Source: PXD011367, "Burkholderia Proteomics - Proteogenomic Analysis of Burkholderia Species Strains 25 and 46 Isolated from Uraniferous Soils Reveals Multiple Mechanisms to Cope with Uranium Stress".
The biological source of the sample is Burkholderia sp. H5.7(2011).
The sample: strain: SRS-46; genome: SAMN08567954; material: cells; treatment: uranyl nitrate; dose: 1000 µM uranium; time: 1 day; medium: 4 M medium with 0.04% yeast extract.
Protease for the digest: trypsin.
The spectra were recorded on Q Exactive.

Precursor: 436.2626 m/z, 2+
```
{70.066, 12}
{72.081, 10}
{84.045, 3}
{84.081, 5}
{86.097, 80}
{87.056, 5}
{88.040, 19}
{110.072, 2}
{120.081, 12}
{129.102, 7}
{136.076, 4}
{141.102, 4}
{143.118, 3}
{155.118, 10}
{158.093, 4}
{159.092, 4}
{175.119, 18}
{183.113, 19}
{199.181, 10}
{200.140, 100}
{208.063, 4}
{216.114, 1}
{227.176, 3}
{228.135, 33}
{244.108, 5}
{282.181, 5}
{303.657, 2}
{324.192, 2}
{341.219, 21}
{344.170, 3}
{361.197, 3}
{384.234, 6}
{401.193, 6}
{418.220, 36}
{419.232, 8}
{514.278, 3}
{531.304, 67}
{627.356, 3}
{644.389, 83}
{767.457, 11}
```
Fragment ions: 86.097 immonium L/I, 87.056 a1, 158.093 y1-NH3, 159.092 immonium W, 175.119 y1, 199.181 internal LL-CO, 200.140 a2, 216.114 internal GW-CO, 227.176 internal LL, 228.135 b2, 244.108 internal GW, 324.192 b3-NH3, 341.219 b3, 344.170 y2-NH3, 361.197 y2, 401.193 y3-NH3, 418.220 y3, 514.278 y4-NH3, 531.304 y4, 627.356 y5-NH3, 644.389 y5
Top hit: NLLIGWR
Estimated confidence: secure
Mods: none
Molecular formula: C41H66N12O9
Error: +3.5 ppm
Bonds covered: 5 of 6
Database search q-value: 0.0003
Precursor neutral mass: 870.511 Da